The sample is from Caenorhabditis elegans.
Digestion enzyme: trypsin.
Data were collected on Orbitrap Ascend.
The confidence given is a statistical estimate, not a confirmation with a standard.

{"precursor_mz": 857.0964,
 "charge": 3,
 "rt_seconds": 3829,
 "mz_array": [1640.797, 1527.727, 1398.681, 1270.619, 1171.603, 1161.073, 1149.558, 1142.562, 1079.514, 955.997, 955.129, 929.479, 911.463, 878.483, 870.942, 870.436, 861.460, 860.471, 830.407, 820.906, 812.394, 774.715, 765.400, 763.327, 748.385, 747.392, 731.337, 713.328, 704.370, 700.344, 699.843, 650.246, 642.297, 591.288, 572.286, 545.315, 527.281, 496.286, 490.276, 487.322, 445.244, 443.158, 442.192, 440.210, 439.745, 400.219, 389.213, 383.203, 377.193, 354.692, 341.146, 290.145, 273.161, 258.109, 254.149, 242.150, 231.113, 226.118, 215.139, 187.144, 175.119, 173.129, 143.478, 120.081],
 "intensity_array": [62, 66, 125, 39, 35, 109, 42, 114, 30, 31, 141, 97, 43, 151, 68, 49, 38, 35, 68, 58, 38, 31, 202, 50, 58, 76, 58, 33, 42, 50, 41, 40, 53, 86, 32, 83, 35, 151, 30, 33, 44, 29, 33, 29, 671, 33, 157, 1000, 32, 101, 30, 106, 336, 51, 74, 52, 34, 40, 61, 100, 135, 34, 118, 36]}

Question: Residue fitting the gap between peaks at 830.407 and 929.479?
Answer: The interval measures 99.072 and matches valine (V), residue mass 99.068.

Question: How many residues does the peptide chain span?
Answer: The peptide is 23 residues long.

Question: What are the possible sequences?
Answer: {"ASIQEMAVVLEGAQC[+47.9847]IIGYRVDR": 0.90}

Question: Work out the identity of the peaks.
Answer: y1 (175.119); internal IQ (242.150); b3-H2O (254.149); internal QE (258.109); y4²⁺ (273.161); y2 (290.145); y5²⁺ (354.692); internal GYR (377.193); y6²⁺ (383.203); y3 (389.213); b4 (400.219); y7²⁺ (439.745); internal IGYR (490.276); y8²⁺ (496.286); y4 (545.315); b6-H2O (642.297); y12²⁺ (699.843); y12²⁺ isotope (700.344); b7-H2O (713.328); b7 (731.337); y6-H2O (747.392); y6 (765.400); b8-H2O (812.394); y14²⁺ (820.906); b8 (830.407); y7-H2O (860.471); y7-NH3 (861.460); y15²⁺ (870.436); y15²⁺ isotope (870.942); y7 (878.483); b9-H2O (911.463); b9 (929.479); y9 (1142.562); y20²⁺ (1149.558); b11 (1171.603); y10 (1270.619); y12 (1398.681); y13 (1527.727); y14 (1640.797)

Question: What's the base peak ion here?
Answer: m/z 383.203 represents y6²⁺, namely the last 6 residues (GYRVDR), charge 2+.

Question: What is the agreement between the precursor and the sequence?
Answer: m/z (calc) = 857.0965; error = -0.1 ppm.